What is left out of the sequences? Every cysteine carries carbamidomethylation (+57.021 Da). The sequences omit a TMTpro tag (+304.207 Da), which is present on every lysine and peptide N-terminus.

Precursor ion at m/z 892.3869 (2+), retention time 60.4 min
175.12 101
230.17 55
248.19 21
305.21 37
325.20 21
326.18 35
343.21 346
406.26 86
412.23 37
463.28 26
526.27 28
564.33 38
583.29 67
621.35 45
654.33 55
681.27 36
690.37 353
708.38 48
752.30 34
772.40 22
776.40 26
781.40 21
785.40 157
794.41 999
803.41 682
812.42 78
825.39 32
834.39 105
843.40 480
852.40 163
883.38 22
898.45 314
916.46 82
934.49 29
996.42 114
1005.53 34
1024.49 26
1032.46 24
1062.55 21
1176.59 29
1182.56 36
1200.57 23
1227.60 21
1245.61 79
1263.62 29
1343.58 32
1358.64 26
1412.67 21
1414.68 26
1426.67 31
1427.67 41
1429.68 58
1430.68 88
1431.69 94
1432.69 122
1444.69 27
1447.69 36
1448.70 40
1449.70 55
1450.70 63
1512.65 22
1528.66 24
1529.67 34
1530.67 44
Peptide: TGTGS(+79.97)PFAGNS(+79.97)PAR - 99%
Modifications: phosphorylation on S5 and phosphorylation on S11 | Chemical formula: C63[13C]7H113N19[15N]2O29P2 | Explained intensity: 41% | Neutral mass: 1782.759 Da
What each peak is: 175.12 y(1) | 343.21 y(3) | 681.27 y(6) | 752.30 y(7) | 996.42 y(9) | 406.26 b(1) | 463.28 b(2) | 564.33 b(3) | 621.35 b(4) | 1032.46 b(7) | 325.20 y(3)-H2O | 326.18 y(3)-NH3 | 412.23 y(4)-H3PO4 | 526.27 y(5)-H3PO4 | 583.29 y(6)-H3PO4 | 654.33 y(7)-H3PO4 | 898.45 y(9)-H3PO4 | 690.37 b(5)-H3PO4 | 934.49 b(7)-H3PO4 | 1005.53 b(8)-H3PO4 | 1062.55 b(9)-H3PO4 | 1176.59 b(10)-H3PO4 | 1343.58 b(11)-H3PO4 | 843.40 precursor-H3PO4^2 | 883.38 precursor-H2O^2 | 305.21 intact tag

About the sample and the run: Experimental condition: fraction: 6. Digestion: trypsin. The experiment used HCD for fragmentation.